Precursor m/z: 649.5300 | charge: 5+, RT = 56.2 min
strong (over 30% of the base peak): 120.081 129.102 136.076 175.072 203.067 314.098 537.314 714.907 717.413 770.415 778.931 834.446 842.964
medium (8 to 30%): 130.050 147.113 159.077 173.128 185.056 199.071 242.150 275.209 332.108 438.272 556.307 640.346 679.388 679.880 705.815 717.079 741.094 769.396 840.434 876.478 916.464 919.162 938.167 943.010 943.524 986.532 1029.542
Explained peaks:
147.113  y1 +K
275.209  y2 +K
438.272  y3 +Y
640.346  y5 +MA
769.396  y6 +E
916.464  y7 +F
1029.542  y8 +L
679.388  y11++ +SLK
714.907  y12++ +A
778.931  y13++ +Q
842.964  y14++ +Q
943.010  y16++ +SL
986.532  y17++ +S
203.067  b2 +DS
332.108  b3 +E
129.102  y1-H2O
770.415  y13-NH3++
834.446  y14-NH3++
185.056  b2-H2O
314.098  b3-H2O
175.072  a2
159.077  int(TG)
242.150  int(LQ)
120.081  Imm-F
136.076  Imm-Y
Suggested sequence: DSETGENIRQAASSLQQASLKLFEMAYKK
Confidence: 0.99
Other possibilities: none close
Mods: none
Monoisotopic mass: 3242.6241 Da
Precursor error: -3.2 ppm
Source protein: Stress-70 protein, mitochondrial (HSPA9, P38646)
Position in protein: 626-654
Precursor neutral mass: 3242.614 Da
Order not fixed by the main ion series: D1-S2, T4-A12, S14-L15, S19-K21, M25-A26

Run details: Source organism: Homo sapiens. Digestion: trypsin. Dissociation method: HCD.